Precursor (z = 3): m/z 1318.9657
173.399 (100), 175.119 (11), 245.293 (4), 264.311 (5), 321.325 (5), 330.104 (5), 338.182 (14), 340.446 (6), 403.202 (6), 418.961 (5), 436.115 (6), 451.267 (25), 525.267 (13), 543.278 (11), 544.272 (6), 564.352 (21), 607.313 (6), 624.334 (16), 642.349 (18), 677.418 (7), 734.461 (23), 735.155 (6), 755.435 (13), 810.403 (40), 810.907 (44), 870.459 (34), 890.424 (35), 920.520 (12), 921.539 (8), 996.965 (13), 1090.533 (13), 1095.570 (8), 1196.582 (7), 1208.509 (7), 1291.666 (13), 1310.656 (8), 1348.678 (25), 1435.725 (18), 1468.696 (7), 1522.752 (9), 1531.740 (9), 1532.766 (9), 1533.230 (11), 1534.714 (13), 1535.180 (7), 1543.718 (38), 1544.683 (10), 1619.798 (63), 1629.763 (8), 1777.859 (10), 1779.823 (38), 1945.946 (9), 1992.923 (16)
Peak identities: 175.119: y(1) +R | 338.182: y(2) +Y | 451.267: y(3) +L | 564.352: y(4) +I | 734.461: y(6) +GI | 920.520: y(7) +W | 1291.666: y(10) +PC(cam)N | 1348.678: y(11) +G | 1435.725: y(12) +S | 1522.752: y(13) +S | 1619.798: y(14) +P | 810.403: y(14)²⁺ | 1779.823: y(15) +C(cam) | 890.424: y(15)²⁺ | 1992.923: y(18) +GGV | 996.965: y(18)²⁺ | 543.278: b(6) | 642.349: b(7) +V | 755.435: b(8) +L | 870.459: b(9) +D | 1095.570: b(11) +PQ | 1310.656: b(13) +SQ | 1629.763: b(16) +STM | 1534.714: y(28)-NH3²⁺ | 525.267: b(6)-H2O | 624.334: b(7)-H2O | 1945.946: b(19)-NH3 | 810.907: y(14)²⁺ iso1
Proposed peptides:
1. SAGVDLVLDPQSQSTMFSVGGVC(cam)PSSGPC(cam)NWGIILYR 99%
Modifications: carbamidomethylation on C23 and carbamidomethylation on C29 | Calculated monoisotopic mass: 3953.8750 Da | Matched intensity: 65% | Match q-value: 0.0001 | From protein: Bacterial extracellular solute-binding protein (FEAC_02050, A0A0D8FX36) | Precursor neutral mass: 3953.875 Da

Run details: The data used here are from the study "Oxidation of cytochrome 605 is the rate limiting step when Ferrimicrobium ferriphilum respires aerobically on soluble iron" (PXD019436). The sample derives from Ferrimicrobium acidiphilum DSM 19497. Sample details: run type: fraction series; strain: DSM 19497; material: cells; fraction: basic reverse phase fraction 04. The proteins underwent trypsin digestion. Spectra were acquired by HCD fragmentation; the instrument was Orbitrap Fusion.